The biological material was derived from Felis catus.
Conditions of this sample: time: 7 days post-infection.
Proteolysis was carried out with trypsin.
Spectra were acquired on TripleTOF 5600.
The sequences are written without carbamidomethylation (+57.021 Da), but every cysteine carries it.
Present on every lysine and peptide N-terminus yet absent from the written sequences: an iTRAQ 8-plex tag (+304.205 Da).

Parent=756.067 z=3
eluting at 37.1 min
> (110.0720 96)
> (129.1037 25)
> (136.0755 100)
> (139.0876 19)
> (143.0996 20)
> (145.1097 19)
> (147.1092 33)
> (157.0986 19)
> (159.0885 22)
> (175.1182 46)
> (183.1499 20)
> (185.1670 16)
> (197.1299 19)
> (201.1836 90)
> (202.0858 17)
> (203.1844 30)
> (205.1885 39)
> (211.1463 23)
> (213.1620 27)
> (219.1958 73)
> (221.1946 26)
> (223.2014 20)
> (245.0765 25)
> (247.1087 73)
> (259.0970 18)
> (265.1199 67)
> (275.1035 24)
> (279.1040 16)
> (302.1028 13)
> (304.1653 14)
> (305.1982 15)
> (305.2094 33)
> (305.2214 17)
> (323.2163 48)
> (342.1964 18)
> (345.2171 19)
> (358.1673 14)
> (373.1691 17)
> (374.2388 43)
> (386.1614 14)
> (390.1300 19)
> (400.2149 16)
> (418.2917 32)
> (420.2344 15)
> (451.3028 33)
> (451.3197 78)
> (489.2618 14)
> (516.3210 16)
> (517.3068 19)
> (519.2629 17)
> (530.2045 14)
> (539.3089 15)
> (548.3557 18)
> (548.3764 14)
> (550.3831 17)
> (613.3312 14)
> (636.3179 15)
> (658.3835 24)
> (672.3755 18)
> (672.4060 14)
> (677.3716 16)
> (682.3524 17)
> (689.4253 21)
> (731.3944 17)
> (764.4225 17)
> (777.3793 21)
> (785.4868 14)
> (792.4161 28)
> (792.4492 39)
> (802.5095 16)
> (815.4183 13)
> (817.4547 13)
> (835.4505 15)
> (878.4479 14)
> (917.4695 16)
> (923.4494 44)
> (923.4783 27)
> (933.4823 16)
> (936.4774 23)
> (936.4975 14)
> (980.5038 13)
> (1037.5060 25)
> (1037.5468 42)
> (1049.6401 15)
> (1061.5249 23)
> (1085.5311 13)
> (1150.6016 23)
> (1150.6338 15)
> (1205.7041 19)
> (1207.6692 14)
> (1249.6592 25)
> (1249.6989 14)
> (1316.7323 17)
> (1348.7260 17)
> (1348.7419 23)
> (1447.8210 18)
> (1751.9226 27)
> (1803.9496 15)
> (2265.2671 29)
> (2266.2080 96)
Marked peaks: 175.1182 [y1], 304.1653 [y2], 516.3210 [y4], 792.4161 [y6], 923.4783 [y7], 689.4253 [b3], 345.2171 [b3++], 802.5095 [b4], 672.3755 [b8++], 400.2149 [y3-NH3], 672.4060 [b3-NH3], 785.4868 [b4-NH3], 1037.5468 [b14-H2O++], 2266.2080 [precursor], 110.0720 [immonium H]
Candidate: RLDLFQEHMFEVLER [almost certain, 99%]
Modified residues: only the fixed ones; Matched intensity: 19%; Bond coverage: 7 of 14; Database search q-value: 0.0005; Neutral mass: 2265.179 Da; Order not shown by the fragments: R1-D3, F5-H8, F10-E11, V12-L13